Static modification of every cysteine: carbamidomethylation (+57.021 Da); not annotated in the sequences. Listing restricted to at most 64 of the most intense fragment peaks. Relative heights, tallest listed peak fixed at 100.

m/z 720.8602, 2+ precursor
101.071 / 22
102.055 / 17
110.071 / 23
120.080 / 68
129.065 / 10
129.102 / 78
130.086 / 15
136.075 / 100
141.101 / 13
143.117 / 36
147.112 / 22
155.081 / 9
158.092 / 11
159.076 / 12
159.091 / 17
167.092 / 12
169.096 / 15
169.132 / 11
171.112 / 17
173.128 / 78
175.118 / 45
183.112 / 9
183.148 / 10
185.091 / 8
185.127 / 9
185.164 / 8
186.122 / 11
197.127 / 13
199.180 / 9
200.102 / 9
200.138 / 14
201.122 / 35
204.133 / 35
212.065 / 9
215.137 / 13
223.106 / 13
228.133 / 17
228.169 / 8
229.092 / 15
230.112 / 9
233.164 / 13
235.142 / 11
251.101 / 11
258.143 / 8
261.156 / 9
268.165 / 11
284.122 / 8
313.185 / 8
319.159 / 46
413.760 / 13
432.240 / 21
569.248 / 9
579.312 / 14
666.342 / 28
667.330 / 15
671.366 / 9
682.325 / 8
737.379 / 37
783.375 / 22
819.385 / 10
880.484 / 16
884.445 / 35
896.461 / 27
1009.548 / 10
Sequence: ASSDAILTLYCAR, probability 0.99
Modified residues: only the fixed ones
Formula: C61H101N17O21S
Intensity explained: 19%
Taxon: Phaeodactylum tricornutum
Precursor neutral mass: 1439.706 Da
Order taken from the database: A1-S2, S3-A5, Y10-A12
Fragment matches:
y1	175.118
y4	569.248
y5	682.325
y6	783.375
y7	896.461
y8	1009.548
b2	159.076
y1-NH3	158.092
immonium Y	136.075

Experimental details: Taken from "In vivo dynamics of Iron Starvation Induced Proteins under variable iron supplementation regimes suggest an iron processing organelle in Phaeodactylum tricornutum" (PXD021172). Taxonomy: Phaeodactylum tricornutum. The sample: material: cells. Protease for the digest: trypsin. Spectra were acquired on Q Exactive Plus.